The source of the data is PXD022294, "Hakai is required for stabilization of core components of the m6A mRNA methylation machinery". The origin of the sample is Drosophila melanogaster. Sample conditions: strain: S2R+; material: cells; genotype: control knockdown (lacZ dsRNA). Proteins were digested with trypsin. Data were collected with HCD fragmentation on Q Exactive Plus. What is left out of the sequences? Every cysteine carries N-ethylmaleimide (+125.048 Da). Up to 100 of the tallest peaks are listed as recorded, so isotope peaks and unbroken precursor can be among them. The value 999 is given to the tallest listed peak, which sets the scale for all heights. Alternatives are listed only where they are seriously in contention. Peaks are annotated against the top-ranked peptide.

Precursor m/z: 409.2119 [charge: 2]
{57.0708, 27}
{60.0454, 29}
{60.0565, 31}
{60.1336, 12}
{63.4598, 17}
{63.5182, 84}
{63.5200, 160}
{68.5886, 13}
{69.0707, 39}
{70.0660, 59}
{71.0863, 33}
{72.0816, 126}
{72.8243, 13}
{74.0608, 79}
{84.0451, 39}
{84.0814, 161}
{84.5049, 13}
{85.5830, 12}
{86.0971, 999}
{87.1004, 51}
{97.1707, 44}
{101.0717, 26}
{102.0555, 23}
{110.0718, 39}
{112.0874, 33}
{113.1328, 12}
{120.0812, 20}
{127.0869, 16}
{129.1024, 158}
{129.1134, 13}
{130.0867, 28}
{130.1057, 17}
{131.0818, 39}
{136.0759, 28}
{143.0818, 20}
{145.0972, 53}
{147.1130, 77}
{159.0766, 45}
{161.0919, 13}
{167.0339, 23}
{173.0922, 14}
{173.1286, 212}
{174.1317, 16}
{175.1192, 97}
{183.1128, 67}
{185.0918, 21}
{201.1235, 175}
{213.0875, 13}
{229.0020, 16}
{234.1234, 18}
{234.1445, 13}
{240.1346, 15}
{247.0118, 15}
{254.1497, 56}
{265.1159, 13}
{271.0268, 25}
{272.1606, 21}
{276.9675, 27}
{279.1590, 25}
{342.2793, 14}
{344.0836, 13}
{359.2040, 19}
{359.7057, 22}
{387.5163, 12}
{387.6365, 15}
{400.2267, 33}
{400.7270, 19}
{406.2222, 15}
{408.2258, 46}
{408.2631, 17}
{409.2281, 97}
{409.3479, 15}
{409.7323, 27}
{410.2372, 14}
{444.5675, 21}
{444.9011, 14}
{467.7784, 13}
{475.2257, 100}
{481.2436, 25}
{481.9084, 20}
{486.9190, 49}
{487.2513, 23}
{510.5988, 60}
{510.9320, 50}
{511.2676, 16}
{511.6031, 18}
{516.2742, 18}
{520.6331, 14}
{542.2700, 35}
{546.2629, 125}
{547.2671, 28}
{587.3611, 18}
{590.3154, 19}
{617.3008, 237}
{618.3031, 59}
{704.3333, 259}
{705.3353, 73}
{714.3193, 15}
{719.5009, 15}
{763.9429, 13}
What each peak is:
60.0454 → immonium S
84.0451 → immonium E-H2O
86.0971 → immonium L/I
87.1004 → immonium L/I iso1
102.0555 → immonium E
112.0874 → immonium R-NH3
129.1134 → immonium R
131.0818 → int(SA-CO)
143.0818 → int(AA)
159.0766 → int(SA)
173.1286 → a2
174.1317 → a2 iso1
175.1192 → y1
183.1128 → b2-H2O
201.1235 → b2
254.1497 → b3-H2O
272.1606 → b3
475.2257 → y4
546.2629 → y5
547.2671 → y5 iso1
617.3008 → y6
618.3031 → y6 iso1
704.3333 → y7
705.3353 → y7 iso1
Putative peptide: ISAAGNER
How sure: likely, 80%
Alternatives: LSAAGNER [unlikely, 20%]
Mass alone cannot separate the I and L versions.
Neutral mass: 816.409 Da